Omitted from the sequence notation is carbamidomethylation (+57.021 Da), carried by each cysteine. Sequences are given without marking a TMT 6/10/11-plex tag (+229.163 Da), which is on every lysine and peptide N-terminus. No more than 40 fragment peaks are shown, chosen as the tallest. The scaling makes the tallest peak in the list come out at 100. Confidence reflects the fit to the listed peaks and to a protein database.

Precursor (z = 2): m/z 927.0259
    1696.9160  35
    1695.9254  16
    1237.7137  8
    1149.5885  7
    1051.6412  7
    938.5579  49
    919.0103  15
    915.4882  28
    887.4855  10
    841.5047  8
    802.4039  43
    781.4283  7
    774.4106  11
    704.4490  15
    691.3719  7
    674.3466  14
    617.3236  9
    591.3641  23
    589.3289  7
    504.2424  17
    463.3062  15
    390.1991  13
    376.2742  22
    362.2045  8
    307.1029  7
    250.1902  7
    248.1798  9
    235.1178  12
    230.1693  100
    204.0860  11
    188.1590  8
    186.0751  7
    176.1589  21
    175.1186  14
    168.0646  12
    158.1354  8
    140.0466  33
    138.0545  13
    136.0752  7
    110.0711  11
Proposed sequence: CNLGQLPHLQSK [very high]
PTMs: only the fixed ones | Mass error: -1.2 ppm | Cleavages seen: 11 of 11 | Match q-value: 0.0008 | Source protein: C2 domain-containing protein (NEMVEDRAFT_v1g170650, A7SHC3) | Protein's organism: Nematostella vectensis | Precursor neutral mass: 1852.037 Da | Order not fixed by the main ion series: none
Interpreted peaks:
imm(H) 110.07
whole tag 230.17
internal PH 235.12
a1 362.20
y1 376.27
b1 390.20
y2 463.31
b2 504.24
a3 589.33
y3 591.36
b3 617.32
b4 674.35
y4 704.45
a5 774.41
b5 802.40
y5 841.50
b6 915.49
y6 938.56
y7 1051.64
b8 1149.59

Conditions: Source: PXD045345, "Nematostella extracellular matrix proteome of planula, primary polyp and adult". In terms of species, the sample is from Nematostella vectensis. Sample conditions: material: decellularized mesoglea (extracellular matrix). Digested with trypsin. Which instrument? Q Exactive.